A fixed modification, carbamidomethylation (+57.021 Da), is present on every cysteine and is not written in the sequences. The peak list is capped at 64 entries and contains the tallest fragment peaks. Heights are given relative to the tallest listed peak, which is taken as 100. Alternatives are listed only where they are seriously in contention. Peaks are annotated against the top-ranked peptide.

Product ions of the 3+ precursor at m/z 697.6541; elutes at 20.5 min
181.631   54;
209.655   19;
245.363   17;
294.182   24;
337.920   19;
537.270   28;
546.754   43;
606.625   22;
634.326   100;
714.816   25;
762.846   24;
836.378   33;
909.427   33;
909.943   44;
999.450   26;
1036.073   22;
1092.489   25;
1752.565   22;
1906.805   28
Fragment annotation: y2 +FK = 294.18, y5 +GAD = 537.27, y8 +GNQ = 836.38, y9 +Y = 999.45, y16^2 = 909.43, y16^3 = 606.63, b10 = 1092.49, b10^2 = 546.75
Putative IDs:
1. GTDPHRVEAEYGNQGADFK - 90%
Modifications: none
Mass error: -2.3 ppm
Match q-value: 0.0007
Protein match: Cytosolic neutral trehalase (NTH1, P32356)
Taxon: Saccharomyces cerevisiae
Stretches of unproven order: G1-D3, P4-E10, G12-Q14, G15-D17, F18-K19

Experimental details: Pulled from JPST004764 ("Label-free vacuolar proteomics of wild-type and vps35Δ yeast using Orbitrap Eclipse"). Taxonomy: Saccharomyces cerevisiae. Conditions of this sample: strain: BY4741; material: isolated vacuoles; genotype: vps35 deletion; time: stationary phase. The digesting enzyme was trypsin. Tandem mass spectra were obtained on Orbitrap Eclipse by means of HCD fragmentation.